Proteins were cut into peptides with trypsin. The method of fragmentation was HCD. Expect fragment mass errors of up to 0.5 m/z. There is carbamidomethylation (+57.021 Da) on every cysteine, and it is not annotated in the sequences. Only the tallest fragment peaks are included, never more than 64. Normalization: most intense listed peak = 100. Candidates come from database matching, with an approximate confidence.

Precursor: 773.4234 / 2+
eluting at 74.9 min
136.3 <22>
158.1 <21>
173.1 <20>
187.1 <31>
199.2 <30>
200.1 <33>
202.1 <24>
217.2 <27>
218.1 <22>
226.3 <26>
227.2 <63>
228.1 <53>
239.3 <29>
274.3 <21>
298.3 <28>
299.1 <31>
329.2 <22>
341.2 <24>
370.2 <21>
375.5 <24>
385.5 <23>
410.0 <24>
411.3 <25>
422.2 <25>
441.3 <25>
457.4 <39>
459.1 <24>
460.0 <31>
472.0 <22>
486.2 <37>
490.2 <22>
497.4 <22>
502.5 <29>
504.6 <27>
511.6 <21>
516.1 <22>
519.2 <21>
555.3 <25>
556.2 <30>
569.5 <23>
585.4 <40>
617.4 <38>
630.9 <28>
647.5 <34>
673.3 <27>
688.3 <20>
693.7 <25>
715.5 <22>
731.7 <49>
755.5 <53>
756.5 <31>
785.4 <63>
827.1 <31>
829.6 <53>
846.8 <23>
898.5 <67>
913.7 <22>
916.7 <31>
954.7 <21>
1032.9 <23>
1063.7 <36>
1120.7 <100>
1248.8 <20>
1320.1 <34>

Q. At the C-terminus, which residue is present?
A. Arginine, symbol R.

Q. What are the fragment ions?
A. {"y6": 715.5, "y7": 829.6, "y8": 916.7, "y8^2+": 459.1, "y9": 1063.7, "y10": 1120.7, "y11": 1248.8, "y12": 1320.1, "b2": 227.2, "b3": 298.3, "y1-NH3": 158.1, "y3-H2O": 341.2, "y5-H2O": 569.5, "a2": 199.2}

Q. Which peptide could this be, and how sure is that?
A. LLAQGFSNQDIALR - 99%

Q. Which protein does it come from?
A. DNA-binding response regulator (DR_0432, Q9RX83), residues 161 to 174.